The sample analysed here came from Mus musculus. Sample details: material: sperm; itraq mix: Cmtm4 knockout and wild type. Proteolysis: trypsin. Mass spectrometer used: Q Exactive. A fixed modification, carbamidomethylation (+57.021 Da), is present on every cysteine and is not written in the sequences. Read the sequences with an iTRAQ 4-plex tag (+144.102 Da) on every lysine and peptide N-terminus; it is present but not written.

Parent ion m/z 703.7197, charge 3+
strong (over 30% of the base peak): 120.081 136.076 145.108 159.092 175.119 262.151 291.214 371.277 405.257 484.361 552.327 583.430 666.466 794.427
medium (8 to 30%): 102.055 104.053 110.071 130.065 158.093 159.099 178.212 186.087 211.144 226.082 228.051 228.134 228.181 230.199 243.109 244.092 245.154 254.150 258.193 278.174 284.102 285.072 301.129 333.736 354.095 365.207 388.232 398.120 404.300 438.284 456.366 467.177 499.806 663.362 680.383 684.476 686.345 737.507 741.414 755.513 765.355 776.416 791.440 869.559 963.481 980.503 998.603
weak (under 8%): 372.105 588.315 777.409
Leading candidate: LLIVTANEMWNQFNK
ID confidence: 99%
Modified residues: only the fixed ones
Formula: C91[13C]6H153N23[15N]2O25S
Monoisotopic mass: 2108.1332 Da
Error: +1.9 ppm
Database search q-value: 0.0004
Source protein: Tektin-3 (Tekt3, Q6X6Z7)
Location: 328-342
Observed mass: 2108.137 Da
Fragment assignments: y1 (291.214) | y2 (405.257) | y3 (552.327) | y4 (680.383) | y5 (794.427) | y6 (980.503) | b1 (258.193) | b2 (371.277) | b3 (484.361) | b4 (583.430) | b5 (684.476) | b6 (755.513) | b7 (869.559) | b8 (998.603) | y2-NH3 (388.232) | y4-NH3 (663.362) | y6-NH3 (963.481) | b5-H2O (666.466) | b6-H2O (737.507) | a1 (230.199) | a3 (456.366) | internal AN-CO (158.093) | internal AN (186.087) | internal NE-H2O (226.082) | internal NQ (243.109) | internal NE (244.092) | internal WN (301.129) | imm. E (102.055) | imm. M (104.053) | imm. F (120.081) | imm. W (159.092) | whole tag (145.108)